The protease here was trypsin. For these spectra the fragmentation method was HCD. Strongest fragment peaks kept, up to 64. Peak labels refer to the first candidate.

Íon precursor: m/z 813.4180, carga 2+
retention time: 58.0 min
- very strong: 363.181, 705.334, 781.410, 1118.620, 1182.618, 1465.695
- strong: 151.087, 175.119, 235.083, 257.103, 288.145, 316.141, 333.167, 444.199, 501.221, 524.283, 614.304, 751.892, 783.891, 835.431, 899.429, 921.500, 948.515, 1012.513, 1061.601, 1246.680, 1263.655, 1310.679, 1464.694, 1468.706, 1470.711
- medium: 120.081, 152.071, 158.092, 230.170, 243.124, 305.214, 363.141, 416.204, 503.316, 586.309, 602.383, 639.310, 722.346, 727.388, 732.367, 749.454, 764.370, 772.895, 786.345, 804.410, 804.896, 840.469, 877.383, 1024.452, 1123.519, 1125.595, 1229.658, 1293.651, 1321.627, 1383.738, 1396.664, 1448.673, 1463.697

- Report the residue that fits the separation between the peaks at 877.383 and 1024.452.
  The match is phenylalanine (F): gap 147.069, residue mass 147.068.

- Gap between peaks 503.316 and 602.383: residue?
  A difference of 99.067 is observed; it matches valine (V), residue mass 99.068.

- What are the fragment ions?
  y3 (363.18) | y6 (705.33) | y1 (175.12) | b6 (921.50) | b9 (1263.66) | y9 (1024.45) | b3 (602.38) | prec-NH3^2+ (804.90) | b4 (749.45) | prec-H2O^2+ (804.41) | y1-NH3 (158.09) | cleaved tag (305.21) | y8 (877.38) | imm. F (120.08) | b2 (503.32) | y10 (1123.52)

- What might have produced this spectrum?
  [TMTpro]-PTVFGDVQDGMR 0.99